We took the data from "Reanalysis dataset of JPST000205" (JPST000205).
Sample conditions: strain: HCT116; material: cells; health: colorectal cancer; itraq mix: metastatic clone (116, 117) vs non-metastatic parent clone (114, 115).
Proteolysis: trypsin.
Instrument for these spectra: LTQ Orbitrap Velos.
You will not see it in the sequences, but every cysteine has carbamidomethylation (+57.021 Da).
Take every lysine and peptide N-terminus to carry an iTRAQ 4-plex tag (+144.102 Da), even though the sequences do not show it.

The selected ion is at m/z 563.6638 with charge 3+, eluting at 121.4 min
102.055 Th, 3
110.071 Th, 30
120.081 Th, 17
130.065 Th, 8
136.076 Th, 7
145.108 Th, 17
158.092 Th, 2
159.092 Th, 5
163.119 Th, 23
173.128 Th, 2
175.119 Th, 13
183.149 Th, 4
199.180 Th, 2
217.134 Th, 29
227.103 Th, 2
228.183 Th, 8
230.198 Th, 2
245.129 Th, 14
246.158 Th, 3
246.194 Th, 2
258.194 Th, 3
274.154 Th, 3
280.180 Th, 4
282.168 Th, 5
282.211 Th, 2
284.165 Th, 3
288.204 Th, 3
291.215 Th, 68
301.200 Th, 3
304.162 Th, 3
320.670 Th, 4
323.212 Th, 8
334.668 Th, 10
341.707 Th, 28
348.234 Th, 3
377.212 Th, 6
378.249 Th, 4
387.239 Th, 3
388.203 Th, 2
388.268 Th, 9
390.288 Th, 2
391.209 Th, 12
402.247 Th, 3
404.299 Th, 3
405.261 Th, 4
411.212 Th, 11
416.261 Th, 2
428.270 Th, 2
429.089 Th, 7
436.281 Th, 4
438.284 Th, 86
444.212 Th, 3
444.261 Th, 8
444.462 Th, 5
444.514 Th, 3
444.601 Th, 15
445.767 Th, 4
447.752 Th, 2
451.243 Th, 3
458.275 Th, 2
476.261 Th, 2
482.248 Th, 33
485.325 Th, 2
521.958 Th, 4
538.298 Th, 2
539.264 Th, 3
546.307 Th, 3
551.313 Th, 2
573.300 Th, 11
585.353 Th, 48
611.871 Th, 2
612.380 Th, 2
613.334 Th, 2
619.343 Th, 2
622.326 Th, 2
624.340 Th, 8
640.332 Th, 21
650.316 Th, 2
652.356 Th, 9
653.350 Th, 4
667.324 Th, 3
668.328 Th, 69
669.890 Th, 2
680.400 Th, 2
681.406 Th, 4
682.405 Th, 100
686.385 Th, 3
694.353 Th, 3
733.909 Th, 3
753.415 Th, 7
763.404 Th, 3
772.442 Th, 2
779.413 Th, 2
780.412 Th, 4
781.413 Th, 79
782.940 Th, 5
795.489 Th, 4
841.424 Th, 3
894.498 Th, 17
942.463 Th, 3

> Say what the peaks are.
y_1 +K	291.215
y_2 +F	438.284
y_3 +F	585.353
y_4 +P	682.405
y_4++	341.707
y_5 +L	795.489
b_1 +H	282.168
b_2 +E	411.212
b_3 +A	482.248
b_4 +W	668.328
b_4++	334.668
b_5 +L	781.413
b_5++	391.209
b_6 +L	894.498
b_6++	447.752
b_4-H2O	650.316
b_5-H2O	763.404
a_4	640.332
a_5	753.415
internal-PF-CO	217.134
internal-PF	245.129
immonium E	102.055
immonium H	110.071
immonium F	120.081
immonium W	159.092
cleaved tag	145.108

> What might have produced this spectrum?
HEAWLLLPFFK
Conf.: 99%
Other possibilities: none

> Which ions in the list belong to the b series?
b1, b2, b3, b4, b5 and b6.